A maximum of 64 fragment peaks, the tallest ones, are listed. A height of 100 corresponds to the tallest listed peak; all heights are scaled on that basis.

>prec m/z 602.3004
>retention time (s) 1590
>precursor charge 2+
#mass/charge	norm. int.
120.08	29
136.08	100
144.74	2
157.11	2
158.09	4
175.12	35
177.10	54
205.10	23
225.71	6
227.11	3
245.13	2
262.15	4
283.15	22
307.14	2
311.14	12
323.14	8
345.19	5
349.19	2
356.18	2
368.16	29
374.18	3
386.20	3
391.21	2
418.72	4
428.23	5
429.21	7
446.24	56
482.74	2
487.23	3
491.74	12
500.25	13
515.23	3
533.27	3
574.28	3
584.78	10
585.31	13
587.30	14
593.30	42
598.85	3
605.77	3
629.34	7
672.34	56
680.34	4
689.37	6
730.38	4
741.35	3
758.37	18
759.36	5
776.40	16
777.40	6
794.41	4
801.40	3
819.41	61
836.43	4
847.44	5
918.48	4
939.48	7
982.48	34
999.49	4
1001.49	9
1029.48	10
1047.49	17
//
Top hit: GFYFSRP[Oxidation]ASR (70%)
Peak identities:
120.08 → Imm-F
136.08 → Imm-Y
157.11 → y1-H2O
158.09 → y1-NH3
175.12 → y1
177.10 → a2
205.10 → b2
245.13 → y2-NH3
262.15 → y2
283.15 → internal FY-CO
311.14 → internal FY
345.19 → y6^2+
368.16 → b3
391.21 → internal FSR
418.72 → y7^2+
428.23 → y4-H2O
429.21 → y4-NH3
446.24 → y4
487.23 → a4
491.74 → y8-NH3^2+
500.25 → y8^2+
515.23 → b4
585.31 → y5-NH3
593.30 → parent-H2O^2+
672.34 → y6-NH3
689.37 → y6
758.37 → b6
819.41 → y7-NH3
836.43 → y7
982.48 → y8-NH3
1001.49 → a9
1029.48 → b9

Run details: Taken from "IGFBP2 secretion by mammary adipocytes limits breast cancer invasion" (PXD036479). The analysed material came from Homo sapiens. The sample: material: conditioned medium; extract: GFP-trap immunoprecipitation after DTBP cross-linking. Proteins were digested with trypsin. Instrument: Q Exactive HF (fragmentation by HCD).